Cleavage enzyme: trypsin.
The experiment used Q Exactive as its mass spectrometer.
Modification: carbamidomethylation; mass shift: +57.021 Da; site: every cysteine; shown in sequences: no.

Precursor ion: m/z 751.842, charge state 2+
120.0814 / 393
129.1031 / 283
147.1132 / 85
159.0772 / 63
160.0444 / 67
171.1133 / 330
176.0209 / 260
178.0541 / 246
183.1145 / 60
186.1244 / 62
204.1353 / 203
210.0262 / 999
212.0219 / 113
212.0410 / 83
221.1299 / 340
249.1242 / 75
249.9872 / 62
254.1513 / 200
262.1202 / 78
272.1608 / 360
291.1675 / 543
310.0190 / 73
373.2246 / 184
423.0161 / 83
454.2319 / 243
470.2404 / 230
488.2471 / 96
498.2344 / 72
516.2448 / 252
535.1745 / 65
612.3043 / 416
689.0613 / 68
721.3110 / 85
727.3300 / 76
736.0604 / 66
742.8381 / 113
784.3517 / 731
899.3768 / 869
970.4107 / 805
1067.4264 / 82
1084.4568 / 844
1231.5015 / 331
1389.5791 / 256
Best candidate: IGTFNADGDSAYSGK, almost certain, 99%
Mods: none
Calculated mass: 1501.6685 Da
Matched intensity: 70%
Peak assignments: imm F = 120.0814 | y1-H2O = 129.1031 | y1 = 147.1132 | internal-GT = 159.0772 | b2 = 171.1133 | y2-H2O = 186.1244 | y2 = 204.1353 | internal-TF-CO = 221.1299 | internal-TF = 249.1242 | b3-H2O = 254.1513 | internal-FN = 262.1202 | b3 = 272.1608 | y3 = 291.1675 | y4 = 454.2319 | b5-NH3 = 516.2448 | y6 = 612.3043 | y7 = 727.3300 | precursor-H2O²⁺ = 742.8381 | y8 = 784.3517 | y9 = 899.3768 | y10 = 970.4107 | y11-NH3 = 1067.4264 | y11 = 1084.4568 | y14 = 1389.5791